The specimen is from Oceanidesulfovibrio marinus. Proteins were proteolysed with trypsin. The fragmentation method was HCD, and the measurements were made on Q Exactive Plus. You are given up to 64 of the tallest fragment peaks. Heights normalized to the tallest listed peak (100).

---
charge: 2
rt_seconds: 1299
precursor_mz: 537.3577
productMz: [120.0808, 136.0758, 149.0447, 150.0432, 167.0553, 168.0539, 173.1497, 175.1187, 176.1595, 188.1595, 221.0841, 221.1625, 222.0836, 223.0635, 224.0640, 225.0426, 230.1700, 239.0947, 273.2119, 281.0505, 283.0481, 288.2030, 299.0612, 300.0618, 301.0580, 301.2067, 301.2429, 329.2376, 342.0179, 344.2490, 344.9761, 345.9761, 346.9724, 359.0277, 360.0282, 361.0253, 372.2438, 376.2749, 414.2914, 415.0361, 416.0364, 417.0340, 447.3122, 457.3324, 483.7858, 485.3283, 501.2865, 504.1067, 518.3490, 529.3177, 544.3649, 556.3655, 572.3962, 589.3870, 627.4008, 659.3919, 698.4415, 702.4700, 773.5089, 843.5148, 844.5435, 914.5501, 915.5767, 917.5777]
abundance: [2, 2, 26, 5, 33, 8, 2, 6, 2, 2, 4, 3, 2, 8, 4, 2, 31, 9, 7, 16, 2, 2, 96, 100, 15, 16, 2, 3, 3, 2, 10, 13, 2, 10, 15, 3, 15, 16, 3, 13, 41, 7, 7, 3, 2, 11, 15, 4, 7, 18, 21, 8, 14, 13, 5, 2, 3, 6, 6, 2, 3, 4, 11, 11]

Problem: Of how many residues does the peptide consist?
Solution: Length: 7 residues.

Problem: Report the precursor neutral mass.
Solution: Neutral mass = 2 × (m/z − 1.00728) = 1072.701 Da.

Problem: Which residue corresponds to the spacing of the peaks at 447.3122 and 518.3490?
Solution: The residue mass of alanine (A) is 71.0371, which matches the gap of 71.0368.

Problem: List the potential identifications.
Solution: (+229.16)-AAIAAAK(+229.16)
P(correct): 0.99
Alternatives: none close

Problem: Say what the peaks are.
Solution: 376.2749 (y1), 447.3122 (y2), 518.3490 (y3), 589.3870 (y4), 702.4700 (y5), 773.5089 (y6), 301.2067 (b1), 372.2438 (b2), 485.3283 (b3), 556.3655 (b4), 627.4008 (b5), 698.4415 (b6), 273.2119 (a1), 344.2490 (a2), 457.3324 (a3), 230.1700 (cleaved tag)